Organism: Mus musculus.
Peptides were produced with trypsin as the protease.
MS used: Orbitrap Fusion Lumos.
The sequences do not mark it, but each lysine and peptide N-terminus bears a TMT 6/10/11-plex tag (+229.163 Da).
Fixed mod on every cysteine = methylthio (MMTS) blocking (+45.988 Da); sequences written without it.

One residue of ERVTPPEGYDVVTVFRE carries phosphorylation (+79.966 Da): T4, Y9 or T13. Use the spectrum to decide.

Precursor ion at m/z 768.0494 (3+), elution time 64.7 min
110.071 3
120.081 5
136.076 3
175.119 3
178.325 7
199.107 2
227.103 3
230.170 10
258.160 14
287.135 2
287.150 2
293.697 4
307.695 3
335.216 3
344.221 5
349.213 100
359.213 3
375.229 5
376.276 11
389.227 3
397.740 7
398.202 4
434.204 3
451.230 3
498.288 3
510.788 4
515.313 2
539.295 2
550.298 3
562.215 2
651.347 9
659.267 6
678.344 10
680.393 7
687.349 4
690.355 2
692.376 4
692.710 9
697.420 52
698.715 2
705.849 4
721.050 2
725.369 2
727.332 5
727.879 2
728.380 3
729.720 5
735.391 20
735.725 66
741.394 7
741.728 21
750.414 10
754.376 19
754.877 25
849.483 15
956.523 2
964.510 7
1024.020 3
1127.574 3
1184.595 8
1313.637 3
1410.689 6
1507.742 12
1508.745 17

The ions y13^2 at 754.376, y10 at 1184.595 and y13 at 1507.742 fit T4 and not Y9. y13^2 at 754.376, y7 at 849.483 and y13 at 1507.742 can be explained by T4 but not by T13. The residue carrying it is T4: ERVT(+79.97)PPEGYDVVTVFRE.

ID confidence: 0.99
Annotation: [(120.081, "imm. F"), (136.076, "imm. Y"), (199.107, "internal PE-CO"), (227.103, "internal PE"), (230.170, "intact tag"), (258.160, "b2^2"), (287.135, "y2-NH3"), (307.695, "b3^2"), (349.213, "b4-H3PO4^2"), (359.213, "b1"), (397.740, "b5-H3PO4^2"), (398.202, "b4^2"), (434.204, "y3-NH3"), (451.230, "y3"), (498.288, "b2-NH3"), (510.788, "b7-H3PO4^2"), (515.313, "b2"), (539.295, "b8-H3PO4^2"), (550.298, "y4"), (562.215, "internal PEGYD"), (651.347, "y5"), (659.267, "internal PPEGYD"), (678.344, "b10-H3PO4^2"), (697.420, "b4-H3PO4"), (705.849, "y12^2"), (727.332, "b10^2"), (727.879, "b11-H3PO4^2"), (728.380, "b11-H3PO4^2 isotope"), (735.391, "precursor-H3PO4^3"), (750.414, "y6"), (754.376, "y13^2"), (754.877, "y13^2 isotope"), (849.483, "y7"), (964.510, "y8"), (1127.574, "y9"), (1184.595, "y10"), (1313.637, "y11"), (1410.689, "y12"), (1507.742, "y13"), (1508.745, "y13 isotope")]